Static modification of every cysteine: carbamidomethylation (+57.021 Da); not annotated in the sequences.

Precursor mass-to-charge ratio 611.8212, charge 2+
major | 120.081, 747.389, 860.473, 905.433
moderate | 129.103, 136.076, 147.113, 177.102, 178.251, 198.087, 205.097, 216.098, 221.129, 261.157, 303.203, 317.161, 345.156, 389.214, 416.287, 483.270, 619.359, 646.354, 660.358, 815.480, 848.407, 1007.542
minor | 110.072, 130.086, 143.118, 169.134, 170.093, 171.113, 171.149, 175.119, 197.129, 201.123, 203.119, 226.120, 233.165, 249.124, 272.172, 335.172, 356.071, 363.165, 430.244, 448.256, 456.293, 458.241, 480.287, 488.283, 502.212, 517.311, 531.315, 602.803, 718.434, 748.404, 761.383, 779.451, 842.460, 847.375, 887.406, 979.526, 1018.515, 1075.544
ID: GGTFLSEDLGVK, probability 99%
Monoisotopic mass: 1221.6241 Da
Precursor error: +3.0 ppm
Share of listed intensity explained: 50%
Cleavages seen: 8 of 11
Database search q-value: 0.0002
Residues whose order the peaks leave open: G1-T3, G10-V11
Peak annotations: 120.081 is immonium F; 129.103 is y1-H2O; 130.086 is y1-NH3; 143.118 is internal LG-CO; 147.113 is y1; 171.113 is internal LG; 198.087 is b3-H2O; 201.123 is internal LS; 216.098 is b3; 221.129 is internal TF-CO; 249.124 is internal TF; 303.203 is y3; 335.172 is a4; 345.156 is b4-H2O; 363.165 is b4; 416.287 is y4; 458.241 is b5-H2O; 531.315 is y5; 660.358 is y6; 747.389 is y7; 842.460 is y8-H2O; 860.473 is y8; 1007.542 is y9

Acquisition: This one is from Moorella thermoacetica ATCC 39073. Sample conditions: strain: ATCC 39073. The digesting enzyme was trypsin. Acquired on Orbitrap Fusion Lumos with HCD.